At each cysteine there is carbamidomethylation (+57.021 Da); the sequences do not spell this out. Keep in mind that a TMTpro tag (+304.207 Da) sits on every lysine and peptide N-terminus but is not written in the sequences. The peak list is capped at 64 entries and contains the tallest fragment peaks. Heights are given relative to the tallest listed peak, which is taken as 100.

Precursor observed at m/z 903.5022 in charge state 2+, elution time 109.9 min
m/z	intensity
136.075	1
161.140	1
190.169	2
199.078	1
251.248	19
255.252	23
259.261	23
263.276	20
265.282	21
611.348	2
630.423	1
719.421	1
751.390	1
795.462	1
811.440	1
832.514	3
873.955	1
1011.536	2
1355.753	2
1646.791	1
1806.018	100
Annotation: 611.348 is y2, 795.462 is y4, 811.440 is b4, 1011.536 is b6, 136.075 is imm(Y)
Rank 1: LYTEAEALCK, probability 0.90
Monoisotopic mass: 1804.9890 Da
Mass error: +0.5 ppm
Intensity explained: 3%
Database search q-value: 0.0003
Order taken from the database: L1-E4, A5-E6, A7-L8, C9-K10

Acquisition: The sample is from Cricetulus griseus. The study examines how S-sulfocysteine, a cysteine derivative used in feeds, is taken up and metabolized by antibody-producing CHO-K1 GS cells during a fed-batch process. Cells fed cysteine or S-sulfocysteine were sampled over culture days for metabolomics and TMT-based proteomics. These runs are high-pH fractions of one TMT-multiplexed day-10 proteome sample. The peptides come from proteins digested with trypsin. The mass spectrometer was timsTOF Pro.